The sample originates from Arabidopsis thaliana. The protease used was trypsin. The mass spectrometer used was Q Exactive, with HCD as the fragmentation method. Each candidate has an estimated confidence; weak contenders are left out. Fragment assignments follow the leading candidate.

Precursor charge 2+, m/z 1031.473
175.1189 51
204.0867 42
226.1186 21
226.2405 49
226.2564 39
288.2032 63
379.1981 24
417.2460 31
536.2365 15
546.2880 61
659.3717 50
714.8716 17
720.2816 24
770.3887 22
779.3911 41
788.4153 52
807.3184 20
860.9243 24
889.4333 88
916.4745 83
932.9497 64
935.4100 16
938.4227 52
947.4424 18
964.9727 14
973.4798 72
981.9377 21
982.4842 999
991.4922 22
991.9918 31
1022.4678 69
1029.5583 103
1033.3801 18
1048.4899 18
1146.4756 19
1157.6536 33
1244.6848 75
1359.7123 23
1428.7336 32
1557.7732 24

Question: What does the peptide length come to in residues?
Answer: 17 residues long.

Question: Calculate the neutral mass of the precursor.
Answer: Computed: 2060.931 Da. Method: (m/z − 1.00728) × 2.

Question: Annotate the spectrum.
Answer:
175.1189: y1 +R
288.2032: y2 +L
417.2460: y3 +E
546.2880: y4 +E
659.3717: y5 +I
788.4153: y6 +E
916.4745: y7 +Q
1029.5583: y8 +L
1157.6536: y9 +K
1244.6848: y10 +S
1359.7123: y11 +D
938.4227: y15++
981.9377: y16++ +S
536.2365: b5
1033.3801: b9
1146.4756: b10 +L
1428.7336: y12-H3PO4
714.8716: y12-H3PO4++
1557.7732: y13-H3PO4
779.3911: y13-H3PO4++
860.9243: y14-H3PO4++
889.4333: y15-H3PO4++
932.9497: y16-H3PO4++
226.1186: b3-H2O
720.2816: b7-H3PO4
807.3184: b8-H3PO4
935.4100: b9-H3PO4
1048.4899: b10-H3PO4
982.4842: precursor-H3PO4++
1022.4678: precursor-H2O++

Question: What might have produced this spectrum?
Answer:
  VSGYES(ph)DSKLQEIEELR - 0.99

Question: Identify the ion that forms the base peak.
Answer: m/z 982.4842, ion precursor-H3PO4++, the whole peptide after loss of phosphoric acid.

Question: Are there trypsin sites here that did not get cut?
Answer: 1, located after K9.

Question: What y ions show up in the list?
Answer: y1, y2, y3, y4, y5, y6, y7, y8, y9, y10, y11, y15 and y16.